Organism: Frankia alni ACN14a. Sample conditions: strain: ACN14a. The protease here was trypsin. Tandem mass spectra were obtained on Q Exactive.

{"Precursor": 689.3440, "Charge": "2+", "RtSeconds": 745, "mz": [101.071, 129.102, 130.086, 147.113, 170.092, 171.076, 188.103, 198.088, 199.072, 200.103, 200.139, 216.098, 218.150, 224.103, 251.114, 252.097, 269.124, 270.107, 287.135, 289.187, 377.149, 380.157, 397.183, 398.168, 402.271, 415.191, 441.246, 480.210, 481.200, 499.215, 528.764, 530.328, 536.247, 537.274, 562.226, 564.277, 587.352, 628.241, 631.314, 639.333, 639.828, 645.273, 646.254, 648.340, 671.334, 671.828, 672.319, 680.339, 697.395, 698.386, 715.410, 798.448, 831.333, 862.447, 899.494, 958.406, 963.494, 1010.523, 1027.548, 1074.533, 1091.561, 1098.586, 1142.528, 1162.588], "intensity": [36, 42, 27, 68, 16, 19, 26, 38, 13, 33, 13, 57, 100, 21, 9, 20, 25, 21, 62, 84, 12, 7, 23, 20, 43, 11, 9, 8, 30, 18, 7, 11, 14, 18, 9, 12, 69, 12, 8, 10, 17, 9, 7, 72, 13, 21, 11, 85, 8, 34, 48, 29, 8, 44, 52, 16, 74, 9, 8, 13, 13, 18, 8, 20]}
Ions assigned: 147.113 -> y1 +K | 218.150 -> y2 +A | 289.187 -> y3 +A | 402.271 -> y4 +L | 530.328 -> y5 +Q | 587.352 -> y6 +G | 715.410 -> y7 +Q | 862.447 -> y8 +M(+15.99) | 963.494 -> y9 +T | 1091.561 -> y10 +Q | 1162.588 -> y11 +A | 216.098 -> b2 +QS | 287.135 -> b3 +A | 415.191 -> b4 +Q | 129.102 -> y1-H2O | 130.086 -> y1-NH3 | 200.139 -> y2-H2O | 698.386 -> y7-NH3 | 798.448 -> y8-CH4SO | 899.494 -> y9-CH4SO | 1027.548 -> y10-CH4SO | 1074.533 -> y10-NH3 | 537.274 -> y10-H2O++ | 1098.586 -> y11-CH4SO | 198.088 -> b2-H2O | 199.072 -> b2-NH3 | 269.124 -> b3-H2O | 270.107 -> b3-NH3 | 397.183 -> b4-H2O | 398.168 -> b4-NH3 | 499.215 -> b5-NH3 | 645.273 -> b6-H2O | 646.254 -> b6-NH3 | 831.333 -> b8-NH3 | 958.406 -> b9-H2O | 1142.528 -> b11-H2O | 101.071 -> a1 | 188.103 -> a2 | 680.339 -> precursor-H2O++ | 200.103 -> internal AQ | 377.149 -> internal QTM(+15.99)
Candidate peptides:
#1 QSAQTM(+15.99)QGQLAAK (prob. 99%)
Mods: oxidation on M6 | Precursor error: +1.2 ppm | Matched intensity: 79% | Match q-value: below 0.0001 | Protein: Tellurium resistance protein (FRAAL4961, Q0RFY7) | Position in protein: 9-21 | Taxon: Frankia alni | Observed mass: 1376.673 Da